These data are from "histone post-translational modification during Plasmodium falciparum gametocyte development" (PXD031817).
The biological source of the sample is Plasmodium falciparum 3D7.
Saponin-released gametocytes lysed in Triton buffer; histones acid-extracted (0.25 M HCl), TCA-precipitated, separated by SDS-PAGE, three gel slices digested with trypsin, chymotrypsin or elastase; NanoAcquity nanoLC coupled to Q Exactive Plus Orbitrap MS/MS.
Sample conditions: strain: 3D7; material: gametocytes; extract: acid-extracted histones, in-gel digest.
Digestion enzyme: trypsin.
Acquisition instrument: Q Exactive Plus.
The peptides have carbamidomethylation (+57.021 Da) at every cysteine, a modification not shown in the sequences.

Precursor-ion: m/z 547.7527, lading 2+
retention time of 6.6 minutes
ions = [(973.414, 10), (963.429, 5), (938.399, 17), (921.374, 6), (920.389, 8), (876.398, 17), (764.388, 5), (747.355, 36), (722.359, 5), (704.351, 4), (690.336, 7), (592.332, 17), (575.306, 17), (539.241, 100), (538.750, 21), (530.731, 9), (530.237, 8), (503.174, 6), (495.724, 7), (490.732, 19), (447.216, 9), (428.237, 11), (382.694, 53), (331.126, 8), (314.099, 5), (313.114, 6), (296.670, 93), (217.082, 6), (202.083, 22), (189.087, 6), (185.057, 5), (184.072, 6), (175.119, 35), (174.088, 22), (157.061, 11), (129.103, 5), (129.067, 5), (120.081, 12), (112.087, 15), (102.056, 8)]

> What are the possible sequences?
NSEGDFNRR
How sure: very high
Alternative assignments: none close

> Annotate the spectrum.
102.056 Imm-E, 112.087 Imm-R-NH3, 120.081 Imm-F, 174.088 a2, 175.119 y1, 184.072 b2-H2O, 185.057 b2-NH3, 189.087 internal SE-CO, 202.083 b2, 217.082 internal SE, 296.670 y4(2+), 313.114 b3-H2O, 314.099 b3-NH3, 331.126 b3, 382.694 y6(2+), 428.237 y3-NH3, 447.216 y7(2+), 490.732 y8(2+), 503.174 b5, 538.750 precursor-H2O(2+), 539.241 precursor-NH3(2+), 575.306 y4-NH3, 592.332 y4, 690.336 y5-NH3, 747.355 y6-NH3, 764.388 y6, 876.398 y7-NH3, 920.389 b8, 963.429 y8-NH3

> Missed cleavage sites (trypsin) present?
1 skipped, after R8.

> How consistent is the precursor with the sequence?
The theoretical value, m/z 547.7523, yields a relative error of +0.7 ppm.

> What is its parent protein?
TMEM205-like domain-containing protein (PF3D7_1237700, Q8I546), residues 90 to 98.